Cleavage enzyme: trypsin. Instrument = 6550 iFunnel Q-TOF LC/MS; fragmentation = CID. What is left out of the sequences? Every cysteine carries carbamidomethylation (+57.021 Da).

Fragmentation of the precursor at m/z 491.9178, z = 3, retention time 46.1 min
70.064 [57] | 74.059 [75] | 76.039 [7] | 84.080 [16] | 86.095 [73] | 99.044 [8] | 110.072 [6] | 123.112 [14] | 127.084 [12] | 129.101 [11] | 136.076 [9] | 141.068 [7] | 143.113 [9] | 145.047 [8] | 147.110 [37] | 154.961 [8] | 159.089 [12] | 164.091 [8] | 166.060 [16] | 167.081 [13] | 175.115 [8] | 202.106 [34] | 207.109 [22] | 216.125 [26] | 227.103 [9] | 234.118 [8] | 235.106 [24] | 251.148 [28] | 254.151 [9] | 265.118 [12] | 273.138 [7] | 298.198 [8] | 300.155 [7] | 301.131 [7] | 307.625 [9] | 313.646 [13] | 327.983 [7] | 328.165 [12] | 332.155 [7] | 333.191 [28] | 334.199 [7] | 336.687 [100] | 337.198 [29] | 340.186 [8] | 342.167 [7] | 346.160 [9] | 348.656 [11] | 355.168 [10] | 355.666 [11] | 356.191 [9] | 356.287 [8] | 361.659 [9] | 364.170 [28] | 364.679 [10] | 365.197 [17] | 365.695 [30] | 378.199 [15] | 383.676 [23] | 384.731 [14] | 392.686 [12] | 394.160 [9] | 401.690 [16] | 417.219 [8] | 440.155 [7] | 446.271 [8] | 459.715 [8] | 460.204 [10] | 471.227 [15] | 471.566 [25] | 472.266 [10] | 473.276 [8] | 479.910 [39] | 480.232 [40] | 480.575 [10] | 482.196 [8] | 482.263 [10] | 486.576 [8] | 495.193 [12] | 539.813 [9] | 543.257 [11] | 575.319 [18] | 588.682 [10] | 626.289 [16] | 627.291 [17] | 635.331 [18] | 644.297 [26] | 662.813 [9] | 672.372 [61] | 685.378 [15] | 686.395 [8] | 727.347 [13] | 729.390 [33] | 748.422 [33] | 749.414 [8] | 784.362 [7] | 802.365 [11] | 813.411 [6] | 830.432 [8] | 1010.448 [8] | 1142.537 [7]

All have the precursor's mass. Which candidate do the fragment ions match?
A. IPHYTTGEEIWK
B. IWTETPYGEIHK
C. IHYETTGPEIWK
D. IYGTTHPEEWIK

Option C: IHYETTGPEIWK. b and y ions matched to peaks: 4 for A, 1 for B, 14 for C and 3 for D.

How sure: 0.99
Marked peaks: 70.064 [Imm-P]; 74.059 [y1++]; 84.080 [Imm-K-NH3]; 86.095 [Imm-L/I]; 110.072 [Imm-H]; 129.101 [y1-H2O]; 136.076 [Imm-Y]; 147.110 [y1]; 159.089 [Imm-W]; 227.103 [int(PE)]; 251.148 [b2]; 313.646 [b5-H2O++]; 333.191 [y2]; 336.687 [y5++]; 340.186 [int(PEI)]; 356.191 [y6-H2O++]; 364.170 [b6-H2O++]; 365.197 [y6++]; 392.686 [b7-H2O++]; 394.160 [int(YET)]; 401.690 [b7++]; 446.271 [y3]; 543.257 [b4]; 575.319 [y4]; 626.289 [b5-H2O]; 644.297 [b5]; 672.372 [y5]; 727.347 [b6-H2O]; 729.390 [y6]; 784.362 [b7-H2O]; 802.365 [b7]; 813.411 [y7-NH3]; 830.432 [y7]; 1010.448 [b9-H2O]